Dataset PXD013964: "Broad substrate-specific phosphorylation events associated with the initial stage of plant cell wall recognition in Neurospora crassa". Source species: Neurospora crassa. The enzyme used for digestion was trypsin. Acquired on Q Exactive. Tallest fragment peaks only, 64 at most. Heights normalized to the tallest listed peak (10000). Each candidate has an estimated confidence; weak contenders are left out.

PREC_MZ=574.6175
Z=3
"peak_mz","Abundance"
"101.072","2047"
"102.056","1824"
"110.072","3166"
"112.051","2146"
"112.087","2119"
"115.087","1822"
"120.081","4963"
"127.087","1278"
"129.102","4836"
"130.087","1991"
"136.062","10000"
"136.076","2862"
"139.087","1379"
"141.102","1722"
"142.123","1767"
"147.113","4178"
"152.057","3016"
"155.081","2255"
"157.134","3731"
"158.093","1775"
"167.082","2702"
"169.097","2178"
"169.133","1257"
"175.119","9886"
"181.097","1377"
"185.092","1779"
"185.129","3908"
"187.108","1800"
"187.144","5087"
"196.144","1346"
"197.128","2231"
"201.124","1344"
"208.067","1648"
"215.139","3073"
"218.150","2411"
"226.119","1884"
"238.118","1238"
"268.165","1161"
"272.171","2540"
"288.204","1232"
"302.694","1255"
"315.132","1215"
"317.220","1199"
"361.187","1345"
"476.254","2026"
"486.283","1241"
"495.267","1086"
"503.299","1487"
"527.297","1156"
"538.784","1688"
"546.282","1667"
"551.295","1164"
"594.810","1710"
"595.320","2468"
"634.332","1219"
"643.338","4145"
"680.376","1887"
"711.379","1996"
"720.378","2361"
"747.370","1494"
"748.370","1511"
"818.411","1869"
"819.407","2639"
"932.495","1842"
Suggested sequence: LAAT(ph)PSAYRPPAAAER [good]
PTMs: phosphorylation on T4 | Calculated monoisotopic mass: 1720.8298 Da | Precursor mass error: +0.5 ppm | Explained intensity: 26% | Bonds covered: 6 of 15 | Protein: Eukaryotic translation initiation factor 3 subunit A (eif3a, Q7RWT1) | Residues: 902-917 | Protein's organism: Neurospora crassa | Observed mass: 1720.831 Da | Stretches of unproven order: L1-A2, A3-T4, A7-R9, P10-E15
Annotated peaks: 102.056 = immonium E; 112.087 = immonium R-NH3; 136.076 = immonium Y; 157.134 = a_2+; 158.093 = y_1-NH3+; 175.119 = y_1+; 185.129 = b_2+; 551.295 = y_10++; 594.810 = y_11++; 634.332 = y_12-H2O++; 643.338 = y_12++; 711.379 = y_7+; 720.378 = y_14-H3PO4++